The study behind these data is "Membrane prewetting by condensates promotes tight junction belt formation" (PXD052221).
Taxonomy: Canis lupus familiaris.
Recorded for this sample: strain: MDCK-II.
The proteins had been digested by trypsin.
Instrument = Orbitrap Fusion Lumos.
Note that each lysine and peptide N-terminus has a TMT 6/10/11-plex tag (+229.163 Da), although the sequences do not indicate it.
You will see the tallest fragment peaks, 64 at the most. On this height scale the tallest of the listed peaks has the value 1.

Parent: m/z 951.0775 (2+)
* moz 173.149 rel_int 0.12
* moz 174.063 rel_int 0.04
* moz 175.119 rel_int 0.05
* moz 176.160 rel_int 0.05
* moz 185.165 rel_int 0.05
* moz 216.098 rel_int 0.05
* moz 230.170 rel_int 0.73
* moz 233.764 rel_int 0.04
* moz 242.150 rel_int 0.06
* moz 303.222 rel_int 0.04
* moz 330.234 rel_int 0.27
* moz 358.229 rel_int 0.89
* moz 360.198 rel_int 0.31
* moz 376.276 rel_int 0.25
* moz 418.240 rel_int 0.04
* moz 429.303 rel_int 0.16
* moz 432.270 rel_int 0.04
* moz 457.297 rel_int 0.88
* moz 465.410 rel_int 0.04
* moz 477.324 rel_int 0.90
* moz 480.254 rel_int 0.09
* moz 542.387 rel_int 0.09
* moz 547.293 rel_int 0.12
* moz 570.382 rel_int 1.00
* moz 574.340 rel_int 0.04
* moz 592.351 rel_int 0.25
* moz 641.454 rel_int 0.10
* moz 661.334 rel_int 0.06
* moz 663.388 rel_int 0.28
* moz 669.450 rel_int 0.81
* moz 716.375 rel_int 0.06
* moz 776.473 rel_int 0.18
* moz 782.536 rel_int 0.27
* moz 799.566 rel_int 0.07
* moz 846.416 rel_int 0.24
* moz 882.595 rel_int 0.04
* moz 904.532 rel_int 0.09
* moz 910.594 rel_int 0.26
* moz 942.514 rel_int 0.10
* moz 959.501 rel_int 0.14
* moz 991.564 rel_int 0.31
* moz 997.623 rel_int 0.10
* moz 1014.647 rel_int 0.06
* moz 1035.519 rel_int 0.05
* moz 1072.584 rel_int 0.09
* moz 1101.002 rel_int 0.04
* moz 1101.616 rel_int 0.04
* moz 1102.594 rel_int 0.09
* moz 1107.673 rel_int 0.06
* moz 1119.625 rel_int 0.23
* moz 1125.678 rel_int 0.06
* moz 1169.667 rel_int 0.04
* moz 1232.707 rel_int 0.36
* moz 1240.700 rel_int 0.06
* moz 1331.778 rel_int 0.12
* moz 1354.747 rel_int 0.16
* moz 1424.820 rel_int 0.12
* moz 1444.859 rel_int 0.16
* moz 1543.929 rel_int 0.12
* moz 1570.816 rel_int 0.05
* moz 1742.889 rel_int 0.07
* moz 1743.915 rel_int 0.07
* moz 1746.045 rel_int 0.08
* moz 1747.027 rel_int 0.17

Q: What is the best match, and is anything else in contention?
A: QVLVLQSQLADTK
ID confidence: very strong, 99%
Could also be: none

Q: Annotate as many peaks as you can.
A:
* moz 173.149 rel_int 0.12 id ?
* moz 174.063 rel_int 0.04 id ?
* moz 175.119 rel_int 0.05 id ?
* moz 176.160 rel_int 0.05 id ?
* moz 185.165 rel_int 0.05 id ?
* moz 216.098 rel_int 0.05 id int. QS
* moz 230.170 rel_int 0.73 id cleaved tag
* moz 233.764 rel_int 0.04 id ?
* moz 242.150 rel_int 0.06 id int. LQ
* moz 303.222 rel_int 0.04 id ?
* moz 330.234 rel_int 0.27 id a1
* moz 358.229 rel_int 0.89 id b1
* moz 360.198 rel_int 0.31 id ?
* moz 376.276 rel_int 0.25 id y1
* moz 418.240 rel_int 0.04 id ?
* moz 429.303 rel_int 0.16 id a2
* moz 432.270 rel_int 0.04 id ?
* moz 457.297 rel_int 0.88 id b2
* moz 465.410 rel_int 0.04 id ?
* moz 477.324 rel_int 0.90 id y2
* moz 480.254 rel_int 0.09 id ?
* moz 542.387 rel_int 0.09 id a3
* moz 547.293 rel_int 0.12 id ?
* moz 570.382 rel_int 1.00 id b3
* moz 574.340 rel_int 0.04 id y3-H2O
* moz 592.351 rel_int 0.25 id y3
* moz 641.454 rel_int 0.10 id a4
* moz 661.334 rel_int 0.06 id ?
* moz 663.388 rel_int 0.28 id y4
* moz 669.450 rel_int 0.81 id b4
* moz 716.375 rel_int 0.06 id ?
* moz 776.473 rel_int 0.18 id y5
* moz 782.536 rel_int 0.27 id b5
* moz 799.566 rel_int 0.07 id ?
* moz 846.416 rel_int 0.24 id ?
* moz 882.595 rel_int 0.04 id a6
* moz 904.532 rel_int 0.09 id y6
* moz 910.594 rel_int 0.26 id b6
* moz 942.514 rel_int 0.10 id ?
* moz 959.501 rel_int 0.14 id ?
* moz 991.564 rel_int 0.31 id y7
* moz 997.623 rel_int 0.10 id b7
* moz 1014.647 rel_int 0.06 id ?
* moz 1035.519 rel_int 0.05 id ?
* moz 1072.584 rel_int 0.09 id ?
* moz 1101.002 rel_int 0.04 id ?
* moz 1101.616 rel_int 0.04 id y8-H2O
* moz 1102.594 rel_int 0.09 id y8-NH3
* moz 1107.673 rel_int 0.06 id b8-H2O
* moz 1119.625 rel_int 0.23 id y8
* moz 1125.678 rel_int 0.06 id b8
* moz 1169.667 rel_int 0.04 id ?
* moz 1232.707 rel_int 0.36 id y9
* moz 1240.700 rel_int 0.06 id ?
* moz 1331.778 rel_int 0.12 id y10
* moz 1354.747 rel_int 0.16 id ?
* moz 1424.820 rel_int 0.12 id b11
* moz 1444.859 rel_int 0.16 id y11
* moz 1543.929 rel_int 0.12 id y12
* moz 1570.816 rel_int 0.05 id ?
* moz 1742.889 rel_int 0.07 id ?
* moz 1743.915 rel_int 0.07 id ?
* moz 1746.045 rel_int 0.08 id ?
* moz 1747.027 rel_int 0.17 id ?

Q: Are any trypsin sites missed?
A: It has none.

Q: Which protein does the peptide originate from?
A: Myosin-10 (MYH10, A0A8C0LXI3), residues 1588 to 1600.